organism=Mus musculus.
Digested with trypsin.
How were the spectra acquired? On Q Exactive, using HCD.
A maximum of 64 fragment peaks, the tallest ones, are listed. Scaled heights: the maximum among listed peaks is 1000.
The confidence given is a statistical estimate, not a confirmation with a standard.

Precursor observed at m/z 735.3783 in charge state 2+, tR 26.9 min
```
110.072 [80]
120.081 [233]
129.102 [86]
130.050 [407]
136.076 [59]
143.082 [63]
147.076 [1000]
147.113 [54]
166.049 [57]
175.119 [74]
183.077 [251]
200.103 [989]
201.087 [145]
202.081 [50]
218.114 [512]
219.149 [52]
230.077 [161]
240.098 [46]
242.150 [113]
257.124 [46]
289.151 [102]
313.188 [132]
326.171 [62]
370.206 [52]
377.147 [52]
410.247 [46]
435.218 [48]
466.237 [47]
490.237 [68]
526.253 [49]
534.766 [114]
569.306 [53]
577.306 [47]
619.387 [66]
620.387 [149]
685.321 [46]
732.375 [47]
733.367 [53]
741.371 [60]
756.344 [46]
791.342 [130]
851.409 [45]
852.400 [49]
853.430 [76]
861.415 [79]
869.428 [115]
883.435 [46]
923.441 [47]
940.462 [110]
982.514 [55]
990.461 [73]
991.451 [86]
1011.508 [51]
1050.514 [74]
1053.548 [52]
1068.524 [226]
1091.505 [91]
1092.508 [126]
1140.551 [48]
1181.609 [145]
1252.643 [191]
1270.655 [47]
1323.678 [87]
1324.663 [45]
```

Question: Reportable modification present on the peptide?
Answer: Modifications to report: none.

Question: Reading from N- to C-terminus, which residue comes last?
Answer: The residue is glutamine (Q).

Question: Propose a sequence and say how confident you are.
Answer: AQIQQFHSQIAAQ
Confidence: 99%
Also possible: none

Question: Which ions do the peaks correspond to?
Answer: H immonium 110.072, F immonium 120.081, y1-NH3+ 130.050, int(AA) 143.082, y1+ 147.076, b2-NH3+ 183.077, b2+ 200.103, y2-NH3+ 201.087, y2+ 218.114, int(QI) 242.150, int(QQ) 257.124, y3+ 289.151, b3+ 313.188, int(QIQ) 370.206, int(HSQI) 466.237, b9-NH3++ 526.253, b9++ 534.766, b5+ 569.306, b7+ 853.430, y8-H2O+ 883.435, b8-NH3+ 923.441, b8+ 940.462, y9-H2O+ 1011.508, b9-H2O+ 1050.514, b9+ 1068.524, y10-NH3+ 1140.551, b10+ 1181.609, b11+ 1252.643, y11+ 1270.655, b12+ 1323.678